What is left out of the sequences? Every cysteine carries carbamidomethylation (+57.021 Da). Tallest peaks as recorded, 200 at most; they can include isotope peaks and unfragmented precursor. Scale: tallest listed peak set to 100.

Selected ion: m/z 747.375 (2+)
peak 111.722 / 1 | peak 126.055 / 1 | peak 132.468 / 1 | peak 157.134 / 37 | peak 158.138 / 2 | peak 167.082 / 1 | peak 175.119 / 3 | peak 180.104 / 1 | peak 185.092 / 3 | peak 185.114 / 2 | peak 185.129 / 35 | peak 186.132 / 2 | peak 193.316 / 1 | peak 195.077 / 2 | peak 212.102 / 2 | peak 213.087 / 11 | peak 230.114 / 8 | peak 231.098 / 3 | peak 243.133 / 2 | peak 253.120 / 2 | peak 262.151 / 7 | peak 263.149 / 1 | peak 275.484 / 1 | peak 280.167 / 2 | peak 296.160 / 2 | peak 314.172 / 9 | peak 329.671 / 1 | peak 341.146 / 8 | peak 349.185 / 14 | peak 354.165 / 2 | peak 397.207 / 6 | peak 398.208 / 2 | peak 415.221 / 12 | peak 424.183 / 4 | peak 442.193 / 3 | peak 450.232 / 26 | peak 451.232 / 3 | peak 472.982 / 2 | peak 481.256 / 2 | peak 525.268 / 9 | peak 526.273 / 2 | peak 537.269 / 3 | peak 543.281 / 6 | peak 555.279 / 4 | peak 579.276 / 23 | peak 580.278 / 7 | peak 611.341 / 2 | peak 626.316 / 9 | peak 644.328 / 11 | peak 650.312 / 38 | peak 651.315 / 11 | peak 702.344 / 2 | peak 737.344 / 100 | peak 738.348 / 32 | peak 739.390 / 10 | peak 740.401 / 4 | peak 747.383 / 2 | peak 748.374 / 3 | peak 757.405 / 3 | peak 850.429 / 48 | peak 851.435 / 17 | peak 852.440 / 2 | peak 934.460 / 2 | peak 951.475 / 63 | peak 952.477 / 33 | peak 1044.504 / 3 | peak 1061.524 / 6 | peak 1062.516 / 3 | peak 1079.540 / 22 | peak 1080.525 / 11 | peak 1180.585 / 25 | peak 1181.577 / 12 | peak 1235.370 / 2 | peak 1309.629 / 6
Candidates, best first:
1. ALETQTLSAETSSR (0.99)
Modified residues: none
Formula: C60H104N18O26
Theoretical neutral mass: 1492.7369 Da
Share of listed intensity explained: 87%
From protein: Mucin-20 (MUC20, Q8N307)
Organism: Homo sapiens
Precursor neutral mass: 1492.735 Da
Order not shown by the fragments: A1-L2
Peak identities:
737.344 → y7
951.475 → y9
850.429 → y8
650.312 → y6
157.134 → a2
185.129 → b2
952.477 → y9 M+1
738.348 → y7 M+1
450.232 → y4
1180.585 → y11
579.276 → y5
1079.540 → y10
851.435 → y8 M+1
349.185 → y3
415.221 → b4
644.328 → b6
651.315 → y6 M+1
213.087 → ET-H2O internal
525.268 → b5-H2O
626.316 → b6-H2O
314.172 → b3
230.114 → TQ internal
580.278 → y5 M+1
262.151 → y2
1061.524 → y10-H2O
397.207 → b4-H2O
1309.629 → y12
543.281 → b5
757.405 → b7
451.232 → y4 M+1
231.098 → ET internal
175.119 → y1
243.133 → LE internal
852.440 → y8 M+2
747.383 → parent^2
186.132 → b2 M+1
526.273 → b5-H2O M+1
158.138 → a2 M+1
398.208 → b4-H2O M+1
296.160 → b3-H2O
212.102 → TQ-H2O internal

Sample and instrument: The sample was sourced from Homo sapiens. Acquired with HCD fragmentation.